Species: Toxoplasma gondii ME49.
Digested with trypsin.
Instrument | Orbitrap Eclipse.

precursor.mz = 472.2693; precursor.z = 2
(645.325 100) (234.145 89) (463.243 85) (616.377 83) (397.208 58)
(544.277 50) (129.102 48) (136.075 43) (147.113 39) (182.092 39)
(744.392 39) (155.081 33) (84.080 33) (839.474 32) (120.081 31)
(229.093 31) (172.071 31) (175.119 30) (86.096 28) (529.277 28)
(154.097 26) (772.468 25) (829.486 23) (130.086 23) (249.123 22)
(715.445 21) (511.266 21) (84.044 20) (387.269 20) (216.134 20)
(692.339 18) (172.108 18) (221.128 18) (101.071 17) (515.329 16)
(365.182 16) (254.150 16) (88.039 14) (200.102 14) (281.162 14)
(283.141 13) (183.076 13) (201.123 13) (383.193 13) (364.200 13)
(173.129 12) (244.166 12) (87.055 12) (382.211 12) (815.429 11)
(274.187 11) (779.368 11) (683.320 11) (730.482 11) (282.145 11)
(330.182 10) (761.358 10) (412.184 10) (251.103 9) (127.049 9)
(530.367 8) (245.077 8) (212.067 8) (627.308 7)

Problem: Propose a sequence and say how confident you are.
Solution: NGGVTQLVR
Probability: 0.99
Runners-up: none close

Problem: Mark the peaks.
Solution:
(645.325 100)[unassigned] (234.145 89)[unassigned] (463.243 85)[unassigned] (616.377 83)[y_5] (397.208 58)[unassigned]
(544.277 50)[unassigned] (129.102 48)[unassigned] (136.075 43)[unassigned] (147.113 39)[unassigned] (182.092 39)[unassigned]
(744.392 39)[unassigned] (155.081 33)[unassigned] (84.080 33)[unassigned] (839.474 32)[unassigned] (120.081 31)[unassigned]
(229.093 31)[b_3] (172.071 31)[b_2] (175.119 30)[y_1] (86.096 28)[immonium L/I] (529.277 28)[unassigned]
(154.097 26)[unassigned] (772.468 25)[y_7] (829.486 23)[y_8] (130.086 23)[unassigned] (249.123 22)[unassigned]
(715.445 21)[y_6] (511.266 21)[unassigned] (84.044 20)[immonium Q-NH3] (387.269 20)[y_3] (216.134 20)[unassigned]
(692.339 18)[unassigned] (172.108 18)[unassigned] (221.128 18)[unassigned] (101.071 17)[immonium Q] (515.329 16)[y_4]
(365.182 16)[unassigned] (254.150 16)[unassigned] (88.039 14)[unassigned] (200.102 14)[unassigned] (281.162 14)[unassigned]
(283.141 13)[unassigned] (183.076 13)[unassigned] (201.123 13)[unassigned] (383.193 13)[unassigned] (364.200 13)[unassigned]
(173.129 12)[unassigned] (244.166 12)[unassigned] (87.055 12)[a_1] (382.211 12)[unassigned] (815.429 11)[unassigned]
(274.187 11)[y_2] (779.368 11)[unassigned] (683.320 11)[unassigned] (730.482 11)[unassigned] (282.145 11)[unassigned]
(330.182 10)[unassigned] (761.358 10)[unassigned] (412.184 10)[b_5-NH3] (251.103 9)[unassigned] (127.049 9)[unassigned]
(530.367 8)[unassigned] (245.077 8)[unassigned] (212.067 8)[b_3-NH3] (627.308 7)[unassigned]
Looks chimeric with: QAVTFYSK (2+), giving y_1 147.113, b_2 200.102, y_2 234.145, y_3 397.208, y_4 544.277, y_5 645.325, y_6 744.392, y_7 815.429